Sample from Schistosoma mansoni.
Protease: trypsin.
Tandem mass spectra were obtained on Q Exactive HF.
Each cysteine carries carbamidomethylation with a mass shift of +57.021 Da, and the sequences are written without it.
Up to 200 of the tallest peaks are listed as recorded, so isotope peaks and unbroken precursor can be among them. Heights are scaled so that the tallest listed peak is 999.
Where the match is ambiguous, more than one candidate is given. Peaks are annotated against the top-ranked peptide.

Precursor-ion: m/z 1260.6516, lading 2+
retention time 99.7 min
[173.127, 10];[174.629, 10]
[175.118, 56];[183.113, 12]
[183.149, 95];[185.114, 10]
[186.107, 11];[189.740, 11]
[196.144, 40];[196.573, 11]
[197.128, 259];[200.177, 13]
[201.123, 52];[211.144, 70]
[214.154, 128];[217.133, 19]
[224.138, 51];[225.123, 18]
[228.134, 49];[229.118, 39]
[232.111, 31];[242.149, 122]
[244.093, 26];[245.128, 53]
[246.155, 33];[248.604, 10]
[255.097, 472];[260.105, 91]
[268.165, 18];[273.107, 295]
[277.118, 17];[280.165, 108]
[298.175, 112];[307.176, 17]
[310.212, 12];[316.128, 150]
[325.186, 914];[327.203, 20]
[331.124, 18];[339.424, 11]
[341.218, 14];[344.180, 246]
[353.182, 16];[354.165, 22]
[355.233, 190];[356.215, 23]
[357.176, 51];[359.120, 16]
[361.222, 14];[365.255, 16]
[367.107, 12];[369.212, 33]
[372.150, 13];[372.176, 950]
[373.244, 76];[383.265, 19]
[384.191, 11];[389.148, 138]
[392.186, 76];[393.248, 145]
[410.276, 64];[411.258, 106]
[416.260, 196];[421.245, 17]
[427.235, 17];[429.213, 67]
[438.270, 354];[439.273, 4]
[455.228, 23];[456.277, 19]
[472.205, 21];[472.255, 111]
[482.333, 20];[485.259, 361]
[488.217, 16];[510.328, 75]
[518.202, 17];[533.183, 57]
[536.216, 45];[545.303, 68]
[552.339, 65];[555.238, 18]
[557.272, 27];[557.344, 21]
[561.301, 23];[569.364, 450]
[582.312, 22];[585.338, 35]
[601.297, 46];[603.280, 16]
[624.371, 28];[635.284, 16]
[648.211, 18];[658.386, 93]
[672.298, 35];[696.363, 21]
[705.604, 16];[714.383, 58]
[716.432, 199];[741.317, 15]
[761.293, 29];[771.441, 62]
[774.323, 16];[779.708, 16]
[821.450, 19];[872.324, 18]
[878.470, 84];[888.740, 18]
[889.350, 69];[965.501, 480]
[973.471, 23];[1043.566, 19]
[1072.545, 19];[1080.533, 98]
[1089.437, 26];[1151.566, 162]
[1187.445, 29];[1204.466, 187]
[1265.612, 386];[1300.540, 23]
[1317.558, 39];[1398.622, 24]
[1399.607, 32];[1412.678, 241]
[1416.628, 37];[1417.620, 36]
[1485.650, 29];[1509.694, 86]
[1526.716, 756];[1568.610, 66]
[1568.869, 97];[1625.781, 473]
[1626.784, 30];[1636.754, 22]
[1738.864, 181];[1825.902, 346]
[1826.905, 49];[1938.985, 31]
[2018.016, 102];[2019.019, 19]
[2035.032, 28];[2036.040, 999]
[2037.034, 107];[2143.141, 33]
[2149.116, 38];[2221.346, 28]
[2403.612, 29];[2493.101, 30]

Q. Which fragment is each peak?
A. y1 175.118 | y2 246.155 | y4 416.260 | y5 545.303 | y6 658.386 | y7 821.450 | y8 878.470 | y9 965.501 | y10 1080.533 | y11 1151.566 | y12 1265.612 | y13 1412.678 | y14 1526.716 | y15 1625.781 | y16 1738.864 | y17 1825.902 | y18 1938.985 | y19 2036.040 | y20 2149.116 | b2 273.107 | b3 372.176 | b4 485.259 | b5 582.312 | y14-NH3 1509.694 | y19-H2O 2018.016 | b2-H2O 255.097 | b3-H2O 354.165 | a3 344.180 | int. IS-CO 173.127 | int. IS-H2O 183.113 | int. LP-CO 183.149 | int. IS 201.123 | int. LP 211.144 | int. EV 229.118 | int. GLA 242.149 | int. PIS-H2O 280.165 | int. PIS 298.175 | int. VLP 310.212 | int. LVN 327.203 | int. ADSG 331.124 | int. LPIS 411.258 | int. PISLV 510.328 | int. PISLVN 624.371 | y15 M+1 1626.784 | y17 M+1 1826.905 | y19-H2O M+1 2019.019 | y19 M+1 2037.034

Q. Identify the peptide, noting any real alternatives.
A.
  (+42.01)-TEVLPISLVNFNADSGYLEGLAR - firm

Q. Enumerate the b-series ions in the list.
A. b2, b3, b4 and b5.